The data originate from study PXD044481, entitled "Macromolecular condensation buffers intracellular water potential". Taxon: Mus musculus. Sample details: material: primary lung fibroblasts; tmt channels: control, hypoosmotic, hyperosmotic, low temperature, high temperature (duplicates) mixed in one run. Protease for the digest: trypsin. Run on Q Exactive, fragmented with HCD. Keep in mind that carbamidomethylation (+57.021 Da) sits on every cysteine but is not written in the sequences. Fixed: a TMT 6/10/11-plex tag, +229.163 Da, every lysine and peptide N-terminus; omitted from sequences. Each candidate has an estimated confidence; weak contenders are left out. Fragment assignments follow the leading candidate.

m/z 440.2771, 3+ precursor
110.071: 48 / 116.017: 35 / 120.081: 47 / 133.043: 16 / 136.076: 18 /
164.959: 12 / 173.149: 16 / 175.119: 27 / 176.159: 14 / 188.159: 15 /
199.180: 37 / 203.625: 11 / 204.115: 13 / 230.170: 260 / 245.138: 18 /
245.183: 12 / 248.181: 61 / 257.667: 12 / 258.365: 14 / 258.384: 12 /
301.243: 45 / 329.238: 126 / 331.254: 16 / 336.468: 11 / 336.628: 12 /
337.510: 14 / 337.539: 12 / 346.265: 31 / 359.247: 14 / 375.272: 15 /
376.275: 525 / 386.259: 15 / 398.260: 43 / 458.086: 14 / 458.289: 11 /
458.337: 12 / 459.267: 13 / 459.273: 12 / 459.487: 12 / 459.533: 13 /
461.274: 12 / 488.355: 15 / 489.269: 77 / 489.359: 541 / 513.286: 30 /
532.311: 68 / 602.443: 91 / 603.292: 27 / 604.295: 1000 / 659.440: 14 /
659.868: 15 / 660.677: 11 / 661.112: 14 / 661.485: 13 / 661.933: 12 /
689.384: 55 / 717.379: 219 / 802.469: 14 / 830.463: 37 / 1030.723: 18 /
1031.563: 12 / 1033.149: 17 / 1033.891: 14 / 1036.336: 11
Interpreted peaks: [(133.043, "imm(C(cam))"), (230.170, "intact tag"), (245.183, "y2²⁺"), (301.243, "a1"), (329.238, "b1"), (359.247, "y1-NH3"), (376.275, "y1"), (461.274, "a2"), (489.269, "b2"), (489.359, "y2"), (602.443, "y3"), (604.295, "b3"), (689.384, "a4"), (717.379, "b4"), (802.469, "a5"), (830.463, "b5")]
Candidate sequences:
* VCDLLLK 99%
Precursor mass error: -0.1 ppm
Share of listed intensity explained: 76%
Bonds covered: 6 of 6
Source protein: Ankyrin repeat domain-containing protein 17 (Ankrd17, Q99NH0)
Location: 49-55
Organism: Mus musculus
Measured neutral mass: 1317.809 Da
Order not fixed by the main ion series: none